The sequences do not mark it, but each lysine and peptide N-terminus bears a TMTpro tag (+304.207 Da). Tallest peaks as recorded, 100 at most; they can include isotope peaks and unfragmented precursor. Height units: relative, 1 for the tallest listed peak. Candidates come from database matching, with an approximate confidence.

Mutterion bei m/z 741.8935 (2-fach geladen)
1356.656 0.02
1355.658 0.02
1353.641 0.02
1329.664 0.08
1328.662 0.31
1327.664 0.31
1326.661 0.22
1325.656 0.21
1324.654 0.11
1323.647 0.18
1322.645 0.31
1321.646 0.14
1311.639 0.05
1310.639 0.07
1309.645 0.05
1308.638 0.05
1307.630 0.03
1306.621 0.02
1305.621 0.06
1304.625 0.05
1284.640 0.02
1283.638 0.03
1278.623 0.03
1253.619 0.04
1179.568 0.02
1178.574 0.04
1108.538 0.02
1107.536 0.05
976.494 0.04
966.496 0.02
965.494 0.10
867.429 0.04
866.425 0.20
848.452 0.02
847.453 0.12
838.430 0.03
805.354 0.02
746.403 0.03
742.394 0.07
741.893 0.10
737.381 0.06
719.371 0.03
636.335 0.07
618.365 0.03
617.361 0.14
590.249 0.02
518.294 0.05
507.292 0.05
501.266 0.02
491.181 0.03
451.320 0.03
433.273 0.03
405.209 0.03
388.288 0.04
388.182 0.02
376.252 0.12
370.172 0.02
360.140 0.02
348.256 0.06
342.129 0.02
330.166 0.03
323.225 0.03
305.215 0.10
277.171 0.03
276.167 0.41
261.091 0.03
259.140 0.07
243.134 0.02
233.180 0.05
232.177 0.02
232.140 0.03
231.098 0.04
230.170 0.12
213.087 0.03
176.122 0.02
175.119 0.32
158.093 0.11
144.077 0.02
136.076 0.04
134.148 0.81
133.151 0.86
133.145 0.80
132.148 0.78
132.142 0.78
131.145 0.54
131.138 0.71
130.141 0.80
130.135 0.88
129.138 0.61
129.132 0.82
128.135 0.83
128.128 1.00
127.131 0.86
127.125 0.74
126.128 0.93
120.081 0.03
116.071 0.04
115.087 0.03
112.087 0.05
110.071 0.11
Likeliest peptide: AMETEVLETR
Probability correct: 99%
Precursor mass error: +0.3 ppm | Intensity explained: 82% | Bonds covered: 9 of 9 | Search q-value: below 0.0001 | Protein: Cleavage stimulation factor subunit 2 tau variant (CSTF2T, Q9H0L4) | Position in protein: 422-431 | Precursor neutral mass: 1481.772 Da | Order taken from the database: none
Ion assignments:
ion	m/z
imm. R-NH3	112.09
tag reporter	126.13
tag reporter	127.13
tag reporter	127.13
tag reporter	128.13
tag reporter	128.14
tag reporter	129.13
tag reporter	129.14
tag reporter	130.14
tag reporter	130.14
tag reporter	131.14
tag reporter	131.15
tag reporter	132.14
tag reporter	132.15
tag reporter	133.15
tag reporter	133.15
tag reporter	134.15
y1-NH3	158.09
y1	175.12
y1 iso1	176.12
y2-NH3	259.14
y2	276.17
y2 iso1	277.17
whole tag	305.22
int. TEV	330.17
int. ETE-H2O	342.13
a1	348.26
int. ETE	360.14
b1	376.25
y3-NH3	388.18
y3	405.21
int. METE	491.18
y4-NH3	501.27
b2	507.29
y4	518.29
y5	617.36
y5 iso1	618.37
b3	636.34
b4-H2O	719.37
b4	737.38
precursor 2+	741.89
precursor 2+ iso1	742.39
y6	746.40
a5	838.43
y7	847.45
y7 iso1	848.45
b5	866.43
b5 iso1	867.43
b6	965.49
b6 iso1	966.50
y8	976.49
y9	1107.54
y9 iso1	1108.54

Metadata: Derived from Homo sapiens. Experimental condition: strain: LNCaP; material: nuclear lysate. Proteolysis: trypsin. These are HCD spectra acquired on Orbitrap Exploris 480.